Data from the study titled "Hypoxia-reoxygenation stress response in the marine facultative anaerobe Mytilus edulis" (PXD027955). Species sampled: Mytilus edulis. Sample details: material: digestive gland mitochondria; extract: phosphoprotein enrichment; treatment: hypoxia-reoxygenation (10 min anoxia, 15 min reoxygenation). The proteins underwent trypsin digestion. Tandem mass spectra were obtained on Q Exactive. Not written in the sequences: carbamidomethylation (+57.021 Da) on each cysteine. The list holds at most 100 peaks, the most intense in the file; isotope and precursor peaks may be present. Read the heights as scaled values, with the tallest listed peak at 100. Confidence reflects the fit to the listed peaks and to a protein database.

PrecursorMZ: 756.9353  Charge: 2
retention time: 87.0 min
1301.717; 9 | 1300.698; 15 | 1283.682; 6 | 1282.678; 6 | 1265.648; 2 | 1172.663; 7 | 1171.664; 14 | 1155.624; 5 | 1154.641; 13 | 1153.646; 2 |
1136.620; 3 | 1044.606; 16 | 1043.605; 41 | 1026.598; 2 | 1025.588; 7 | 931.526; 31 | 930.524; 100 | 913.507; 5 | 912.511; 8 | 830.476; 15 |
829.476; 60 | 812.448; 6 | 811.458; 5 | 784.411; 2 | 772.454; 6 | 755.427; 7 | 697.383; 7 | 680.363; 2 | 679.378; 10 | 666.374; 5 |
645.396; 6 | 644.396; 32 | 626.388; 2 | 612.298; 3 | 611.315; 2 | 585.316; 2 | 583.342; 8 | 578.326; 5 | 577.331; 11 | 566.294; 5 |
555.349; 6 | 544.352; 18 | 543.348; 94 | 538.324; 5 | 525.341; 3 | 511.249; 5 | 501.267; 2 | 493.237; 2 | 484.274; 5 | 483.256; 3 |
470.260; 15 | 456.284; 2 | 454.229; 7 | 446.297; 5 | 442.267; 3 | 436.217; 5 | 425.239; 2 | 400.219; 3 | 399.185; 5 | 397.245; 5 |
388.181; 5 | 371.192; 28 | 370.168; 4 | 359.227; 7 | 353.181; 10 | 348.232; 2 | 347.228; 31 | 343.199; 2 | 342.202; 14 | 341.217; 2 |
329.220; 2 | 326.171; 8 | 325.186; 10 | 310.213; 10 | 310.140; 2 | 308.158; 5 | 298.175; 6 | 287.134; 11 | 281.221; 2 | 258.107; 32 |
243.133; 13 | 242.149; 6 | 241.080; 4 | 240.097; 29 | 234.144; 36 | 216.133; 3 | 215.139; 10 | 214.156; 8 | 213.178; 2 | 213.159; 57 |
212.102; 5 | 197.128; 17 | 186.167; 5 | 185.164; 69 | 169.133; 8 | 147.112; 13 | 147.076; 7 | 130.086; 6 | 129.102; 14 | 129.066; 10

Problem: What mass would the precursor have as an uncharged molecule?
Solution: 1511.856 Da; that is (m/z − 1.00728) times 2.

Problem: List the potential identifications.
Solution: VLEQLTGQTPVLSK
Posterior probability: 99%

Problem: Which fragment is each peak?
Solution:
- 147.11: y1
- 234.14: y2
- 347.23: y3
- 446.30: y4
- 543.35: y5
- 644.40: y6
- 772.45: y7
- 829.48: y8
- 930.52: y9
- 1043.61: y10
- 1171.66: y11
- 1300.70: y12
- 213.16: b2
- 342.20: b3
- 470.26: b4
- 583.34: b5
- 129.10: y1-H2O
- 130.09: y1-NH3
- 216.13: y2-H2O
- 329.22: y3-H2O
- 525.34: y5-H2O
- 626.39: y6-H2O
- 811.46: y8-H2O
- 812.45: y8-NH3
- 912.51: y9-H2O
- 1025.59: y10-H2O
- 1153.65: y11-H2O
- 1154.64: y11-NH3
- 577.33: y11-H2O(2+)
- 666.37: b6-H2O
- 185.16: a2
- 442.27: a4
- 555.35: a5
- 169.13: PV-CO internal
- 197.13: PV internal
- 214.16: QL-CO internal
- 215.14: LT internal
- 240.10: EQ-H2O internal
- 242.15: QL internal
- 243.13: LE internal
- 258.11: EQ internal
- 287.13: TGQ internal
- 298.18: TPV internal
- 310.21: PVL internal
- 325.19: QLT-H2O internal
- 343.20: QLT internal
- 353.18: LEQ-H2O internal
- 371.19: LEQ internal
- 388.18: TGQT internal
- 397.25: PVLS internal
- 400.22: QLTG internal
- 484.27: LEQL internal
- 186.17: a2 isotope
- 348.23: y3 isotope
- 544.35: y5 isotope
- 645.40: y6 isotope
- 830.48: y8 isotope
- 913.51: y9-H2O isotope
- 931.53: y9 isotope
- 1026.60: y10-H2O isotope
- 1044.61: y10 isotope
- 1172.66: y11 isotope

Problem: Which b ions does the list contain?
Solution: b2, b3, b4 and b5.

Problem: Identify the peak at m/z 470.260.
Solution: It is b4 at m/z 470.260: the first 4 residues (VLEQ), charge 1+.